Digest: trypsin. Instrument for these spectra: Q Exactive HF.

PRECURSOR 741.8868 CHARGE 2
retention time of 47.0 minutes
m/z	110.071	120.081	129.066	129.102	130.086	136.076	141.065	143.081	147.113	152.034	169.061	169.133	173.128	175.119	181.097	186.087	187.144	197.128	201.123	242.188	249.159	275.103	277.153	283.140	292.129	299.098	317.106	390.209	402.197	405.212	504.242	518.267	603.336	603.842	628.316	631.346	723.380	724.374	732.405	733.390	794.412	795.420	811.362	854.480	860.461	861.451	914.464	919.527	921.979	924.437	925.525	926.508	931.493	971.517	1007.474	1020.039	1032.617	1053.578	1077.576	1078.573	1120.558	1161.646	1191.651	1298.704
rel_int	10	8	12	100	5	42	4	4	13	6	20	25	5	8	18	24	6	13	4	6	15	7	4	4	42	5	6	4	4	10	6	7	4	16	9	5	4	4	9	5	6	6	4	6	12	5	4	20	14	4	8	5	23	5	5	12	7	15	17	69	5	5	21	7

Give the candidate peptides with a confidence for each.
  YQLFAQTLQQSR (confidence 99%)

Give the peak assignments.
F immonium = 120.08 | Y immonium = 136.08 | y1 = 175.12 | b2-NH3 = 275.10 | b2 = 292.13 | y3 = 390.21 | b3 = 405.21 | y4 = 518.27 | y5 = 631.35 | y6 = 732.41 | y7 = 860.46 | y8-NH3 = 914.46 | y8 = 931.49 | y9 = 1078.57 | y10 = 1191.65

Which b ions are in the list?
b2 and b3.